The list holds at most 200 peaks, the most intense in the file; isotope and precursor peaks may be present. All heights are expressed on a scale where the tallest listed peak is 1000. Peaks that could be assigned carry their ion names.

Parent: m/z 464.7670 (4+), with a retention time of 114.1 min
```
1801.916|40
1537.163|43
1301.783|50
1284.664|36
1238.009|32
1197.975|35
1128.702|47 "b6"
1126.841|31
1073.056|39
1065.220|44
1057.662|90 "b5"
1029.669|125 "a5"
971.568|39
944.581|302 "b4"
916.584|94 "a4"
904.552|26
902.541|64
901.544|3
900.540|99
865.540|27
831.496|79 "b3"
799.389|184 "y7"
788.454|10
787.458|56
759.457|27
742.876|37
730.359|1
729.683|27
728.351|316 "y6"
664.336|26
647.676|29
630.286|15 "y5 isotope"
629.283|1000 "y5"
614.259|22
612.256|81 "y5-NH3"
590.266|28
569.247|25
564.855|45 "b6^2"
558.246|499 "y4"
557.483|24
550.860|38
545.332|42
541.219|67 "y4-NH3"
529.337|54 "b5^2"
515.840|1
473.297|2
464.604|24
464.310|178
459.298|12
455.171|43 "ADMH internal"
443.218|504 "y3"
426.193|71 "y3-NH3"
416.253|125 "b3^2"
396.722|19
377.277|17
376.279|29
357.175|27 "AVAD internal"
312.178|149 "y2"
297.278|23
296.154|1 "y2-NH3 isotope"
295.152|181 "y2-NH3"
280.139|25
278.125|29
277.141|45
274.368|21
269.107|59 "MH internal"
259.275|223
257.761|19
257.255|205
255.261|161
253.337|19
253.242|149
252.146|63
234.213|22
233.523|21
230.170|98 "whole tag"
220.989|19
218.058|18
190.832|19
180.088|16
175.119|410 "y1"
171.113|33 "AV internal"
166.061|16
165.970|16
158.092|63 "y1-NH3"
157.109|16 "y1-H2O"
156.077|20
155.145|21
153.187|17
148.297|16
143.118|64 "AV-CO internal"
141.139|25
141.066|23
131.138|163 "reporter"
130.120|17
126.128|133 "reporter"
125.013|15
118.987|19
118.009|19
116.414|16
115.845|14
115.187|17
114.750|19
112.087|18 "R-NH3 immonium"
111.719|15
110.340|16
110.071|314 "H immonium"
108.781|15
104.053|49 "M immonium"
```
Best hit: (tmt)-K(tmt)DELLAVADMHR
Conf.: 0.99
Modifications: a TMT 6/10/11-plex tag on the N-terminus and a TMT 6/10/11-plex tag on K1
Chemical formula: C75[13C]8H140N20[15N]2O23S
Calculated mass: 1855.0391 Da
Share of listed intensity explained: 67%
Bonds covered: 9 of 11
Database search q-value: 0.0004
Observed mass: 1855.039 Da

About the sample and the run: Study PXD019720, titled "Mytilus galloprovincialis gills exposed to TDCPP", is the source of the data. The sample originates from Mytilus galloprovincialis. Conditions of this sample: run type: fraction series; material: gills; mixed conditions: control, solvent control (acetone) and TDCPP 10 µg/L at 7 and 28 days; extract: high pH reversed-phase peptide fraction; fraction: fraction 5. Proteins were subjected to digestion with trypsin. Mass spectrometer: LTQ Orbitrap Elite.